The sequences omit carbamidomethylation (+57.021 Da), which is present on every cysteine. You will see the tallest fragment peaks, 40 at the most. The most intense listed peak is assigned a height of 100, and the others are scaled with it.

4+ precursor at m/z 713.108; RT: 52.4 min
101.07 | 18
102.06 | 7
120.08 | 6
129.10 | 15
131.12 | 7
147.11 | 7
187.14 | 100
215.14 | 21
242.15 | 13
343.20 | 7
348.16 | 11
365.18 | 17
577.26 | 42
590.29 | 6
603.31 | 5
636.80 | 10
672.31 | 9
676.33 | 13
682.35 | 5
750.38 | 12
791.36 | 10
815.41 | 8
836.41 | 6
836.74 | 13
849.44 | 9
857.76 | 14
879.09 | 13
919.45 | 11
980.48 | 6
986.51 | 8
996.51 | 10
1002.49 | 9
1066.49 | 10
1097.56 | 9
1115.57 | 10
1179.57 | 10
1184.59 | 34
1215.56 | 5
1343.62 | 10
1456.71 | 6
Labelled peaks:
| m/z | ion |
|---|---|
| 101.07 | imm. Q |
| 102.06 | imm. E |
| 129.10 | y1-H2O |
| 147.11 | y1 |
| 187.14 | a2 |
| 215.14 | b2 |
| 242.15 | int. LQ |
| 343.20 | b3 |
| 348.16 | y2-NH3 |
| 365.18 | y2 |
| 577.26 | y4 |
| 590.29 | y9++ |
| 676.33 | y5 |
| 682.35 | y11++ |
| 791.36 | y6 |
| 836.41 | y20+++ |
| 836.74 | y20+++ iso1 |
| 879.09 | y21+++ |
| 919.45 | y7 |
| 980.48 | y16-H2O++ |
| 986.51 | b8 |
| 1002.49 | y8-CH4SO |
| 1066.49 | y8 |
| 1115.57 | y9-CH4SO |
| 1179.57 | y9 |
First choice: TLQMLRENLEEEAIIM(+15.99)KDVPDW(+31.99)K
Confidence in the match: fairly confident, 90%
PTMs: oxidation on M16 and dioxidation on W22
Molecular formula: C123H201N31O42S2
Calculated mass: 2848.3987 Da
Bond coverage: 12 of 22
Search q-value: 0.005
Source protein: NADH dehydrogenase [ubiquinone] 1 alpha subcomplex subunit 13 (NDUFA13, Q9P0J0)
Protein positions: 83-105
Precursor neutral mass: 2848.403 Da
Residues the ladder does not order: T1-L2, M4-N8, L9-E12, A13-I14, P20-D21

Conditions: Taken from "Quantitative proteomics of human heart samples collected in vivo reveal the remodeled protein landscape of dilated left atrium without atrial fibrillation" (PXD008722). The sample originates from Homo sapiens. Conditions of this sample: material: right atrium biopsy; clinical group: mitral valve regurgitation; fraction: 8. Protease for the digest: trypsin. Fragmentation was carried out by HCD, with Q Exactive as the instrument.